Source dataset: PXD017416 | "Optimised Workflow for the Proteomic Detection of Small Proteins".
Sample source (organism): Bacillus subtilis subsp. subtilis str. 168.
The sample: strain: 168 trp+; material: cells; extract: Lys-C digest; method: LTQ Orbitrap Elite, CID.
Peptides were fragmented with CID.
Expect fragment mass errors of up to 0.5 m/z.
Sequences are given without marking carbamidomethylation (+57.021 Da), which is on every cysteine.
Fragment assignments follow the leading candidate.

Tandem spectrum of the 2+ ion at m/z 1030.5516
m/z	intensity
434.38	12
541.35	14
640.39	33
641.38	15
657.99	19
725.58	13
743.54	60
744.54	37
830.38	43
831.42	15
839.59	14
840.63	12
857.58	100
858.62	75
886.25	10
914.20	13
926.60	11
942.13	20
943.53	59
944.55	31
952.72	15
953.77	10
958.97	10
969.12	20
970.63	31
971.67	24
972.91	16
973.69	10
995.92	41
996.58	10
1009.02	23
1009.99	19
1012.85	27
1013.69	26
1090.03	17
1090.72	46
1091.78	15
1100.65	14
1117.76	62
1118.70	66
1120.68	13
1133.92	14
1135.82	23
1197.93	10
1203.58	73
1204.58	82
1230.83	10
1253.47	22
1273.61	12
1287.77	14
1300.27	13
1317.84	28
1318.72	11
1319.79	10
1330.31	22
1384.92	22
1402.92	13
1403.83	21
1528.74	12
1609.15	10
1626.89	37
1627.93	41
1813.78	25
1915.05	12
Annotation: [(434.38, "y(4)"), (541.35, "b(5)-H2O"), (640.39, "b(6)-H2O"), (641.38, "b(6)-H2O isotope"), (725.58, "y(7)-H2O"), (743.54, "y(7)"), (744.54, "y(7) isotope"), (830.38, "b(8)"), (831.42, "b(8) isotope"), (839.59, "y(8)-H2O"), (857.58, "y(8)"), (914.20, "y(17)-H2O 2+"), (943.53, "b(9)"), (944.55, "b(9) isotope"), (952.72, "y(9)-H2O"), (953.77, "y(9)-H2O isotope"), (958.97, "y(18) 2+"), (970.63, "y(9)"), (1090.72, "b(10)"), (1091.78, "b(10) isotope"), (1100.65, "y(10)-NH3"), (1117.76, "y(10)"), (1203.58, "b(11)"), (1230.83, "y(11)"), (1287.77, "y(12)"), (1317.84, "b(12)"), (1318.72, "b(12) isotope"), (1384.92, "y(13)-H2O"), (1402.92, "y(13)"), (1626.89, "b(15)"), (1627.93, "b(15) isotope")]
Interpretation: [+43.0058]-TALETVDGLFLNPLVGETK
Confidence in the match: 0.80
Not ruled out: anything else (prob. 0.20)
Measured neutral mass: 2059.089 Da